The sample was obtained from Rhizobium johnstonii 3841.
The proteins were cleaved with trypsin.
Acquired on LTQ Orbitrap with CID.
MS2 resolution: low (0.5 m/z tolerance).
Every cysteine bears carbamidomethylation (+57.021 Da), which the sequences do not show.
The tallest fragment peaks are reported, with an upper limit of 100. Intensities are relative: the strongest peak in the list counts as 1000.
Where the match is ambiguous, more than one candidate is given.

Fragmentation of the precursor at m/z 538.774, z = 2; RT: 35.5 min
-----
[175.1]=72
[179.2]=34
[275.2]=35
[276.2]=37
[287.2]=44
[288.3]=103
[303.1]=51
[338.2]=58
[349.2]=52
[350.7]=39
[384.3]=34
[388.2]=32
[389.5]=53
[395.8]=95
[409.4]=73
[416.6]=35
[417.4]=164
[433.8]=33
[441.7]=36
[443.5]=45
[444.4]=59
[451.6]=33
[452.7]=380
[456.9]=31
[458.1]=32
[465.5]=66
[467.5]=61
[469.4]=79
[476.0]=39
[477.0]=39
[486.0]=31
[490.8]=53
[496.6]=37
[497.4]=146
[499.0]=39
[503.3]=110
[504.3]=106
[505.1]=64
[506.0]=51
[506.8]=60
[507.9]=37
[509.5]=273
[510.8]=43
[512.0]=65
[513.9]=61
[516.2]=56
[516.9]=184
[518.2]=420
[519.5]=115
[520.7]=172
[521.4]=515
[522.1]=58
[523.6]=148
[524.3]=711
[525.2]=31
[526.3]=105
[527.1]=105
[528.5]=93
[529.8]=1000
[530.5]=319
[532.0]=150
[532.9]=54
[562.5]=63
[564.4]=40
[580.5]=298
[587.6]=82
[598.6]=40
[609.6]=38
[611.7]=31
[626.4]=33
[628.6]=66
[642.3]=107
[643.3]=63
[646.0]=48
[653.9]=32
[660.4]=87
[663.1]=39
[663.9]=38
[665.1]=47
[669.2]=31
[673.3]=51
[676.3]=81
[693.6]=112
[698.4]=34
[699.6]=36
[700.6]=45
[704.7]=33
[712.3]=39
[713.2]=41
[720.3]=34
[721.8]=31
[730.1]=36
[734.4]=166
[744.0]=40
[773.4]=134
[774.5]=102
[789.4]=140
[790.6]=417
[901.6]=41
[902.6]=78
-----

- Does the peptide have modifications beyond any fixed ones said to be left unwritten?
  No, none to report.

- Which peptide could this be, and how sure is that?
  GDNPIYEIR - 99%

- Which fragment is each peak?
  287.2 -> b(3), 288.3 -> y(2), 384.3 -> b(4), 395.8 -> y(6)^2, 417.4 -> y(3), 452.7 -> y(7)^2, 497.4 -> b(5), 529.8 -> precursor-H2O^2, 580.5 -> y(4), 642.3 -> b(6)-H2O, 660.4 -> b(6), 693.6 -> y(5), 789.4 -> b(7), 790.6 -> y(6), 902.6 -> b(8)

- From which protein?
  SMP-30/Gluconolactonase/LRE-like region domain-containing protein (RL4240, Q1MBF4), residues 2 to 10.